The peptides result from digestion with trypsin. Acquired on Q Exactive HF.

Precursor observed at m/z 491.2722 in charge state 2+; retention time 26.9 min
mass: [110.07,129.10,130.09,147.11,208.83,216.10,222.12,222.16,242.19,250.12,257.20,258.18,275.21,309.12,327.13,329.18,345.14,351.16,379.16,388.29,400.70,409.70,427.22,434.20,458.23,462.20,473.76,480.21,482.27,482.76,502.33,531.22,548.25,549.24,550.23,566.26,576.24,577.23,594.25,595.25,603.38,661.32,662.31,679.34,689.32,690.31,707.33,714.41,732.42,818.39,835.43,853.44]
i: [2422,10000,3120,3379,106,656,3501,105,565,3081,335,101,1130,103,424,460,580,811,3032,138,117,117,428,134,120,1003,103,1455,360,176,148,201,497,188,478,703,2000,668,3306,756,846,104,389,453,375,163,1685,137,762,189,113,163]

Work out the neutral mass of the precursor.
980.530 Da, calculated as (m/z − 1.00728) × 2.

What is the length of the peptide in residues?
8 residues in total.

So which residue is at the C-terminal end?
K (lysine).

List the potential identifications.
QYTSNIKK
How sure: highly likely, 95%

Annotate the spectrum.
- 129.10: y1-H2O
- 130.09: y1-NH3
- 147.11: y1
- 257.20: y2-H2O
- 258.18: y2-NH3
- 275.21: y2
- 388.29: y3
- 409.70: b7-NH3²⁺
- 462.20: b4-H2O
- 480.21: b4
- 482.27: p-H2O²⁺
- 482.76: p-NH3²⁺
- 502.33: y4
- 566.26: a5
- 576.24: b5-H2O
- 594.25: b5
- 679.34: a6
- 689.32: b6-H2O
- 690.31: b6-NH3
- 707.33: b6
- 835.43: b7

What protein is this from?
SEC14-like protein 1 (SEC14L1, Q92503), residues 151 to 158.

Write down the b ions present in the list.
b4, b5, b6 and b7.